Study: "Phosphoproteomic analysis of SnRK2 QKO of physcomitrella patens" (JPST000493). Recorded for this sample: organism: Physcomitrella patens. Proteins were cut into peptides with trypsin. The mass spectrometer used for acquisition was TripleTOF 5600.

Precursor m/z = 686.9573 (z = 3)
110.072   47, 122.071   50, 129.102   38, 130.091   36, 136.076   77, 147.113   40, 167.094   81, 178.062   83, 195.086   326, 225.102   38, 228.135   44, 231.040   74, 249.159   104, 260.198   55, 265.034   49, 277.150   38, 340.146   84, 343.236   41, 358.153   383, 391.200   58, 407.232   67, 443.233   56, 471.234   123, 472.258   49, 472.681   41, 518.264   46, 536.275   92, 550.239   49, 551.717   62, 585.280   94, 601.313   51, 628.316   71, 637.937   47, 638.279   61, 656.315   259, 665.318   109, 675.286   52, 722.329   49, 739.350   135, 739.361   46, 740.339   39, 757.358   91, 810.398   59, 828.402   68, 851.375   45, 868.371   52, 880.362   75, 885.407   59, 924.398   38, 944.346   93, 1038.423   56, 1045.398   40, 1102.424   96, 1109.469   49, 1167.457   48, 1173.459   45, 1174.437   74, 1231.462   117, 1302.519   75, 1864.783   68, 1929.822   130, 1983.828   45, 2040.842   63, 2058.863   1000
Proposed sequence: GHYLNATAGTC(gsh)EEM(ox)IK, tentative, 45% or GHYLNATAGTC(gsh)EEM(ox)LK, tentative, 45%
Fragment annotation (first sequence): 147.113: y_1; 260.198: y_2; 407.232: y_3; 536.275: y_4; 665.318: y_5; 1174.437: y_7; 1231.462: y_8; 1302.519: y_9; 851.375: y_13++; 1864.783: y_14; 195.086: b_2; 358.153: b_3; 471.234: b_4; 585.280: b_5; 656.315: b_6; 757.358: b_7; 828.402: b_8; 885.407: b_9; 129.102: y_1-H2O; 343.236: y_3-CH4SO; 518.264: y_4-H2O; 1983.828: y_15-H2O; 340.146: b_3-H2O; 739.350: b_7-H2O; 740.339: b_7-NH3; 810.398: b_8-H2O; 167.094: a_2; 628.316: a_6; 2058.863: prec; 228.135: int. LN; 391.200: int. YLN; 110.072: imm(H); 136.076: imm(Y)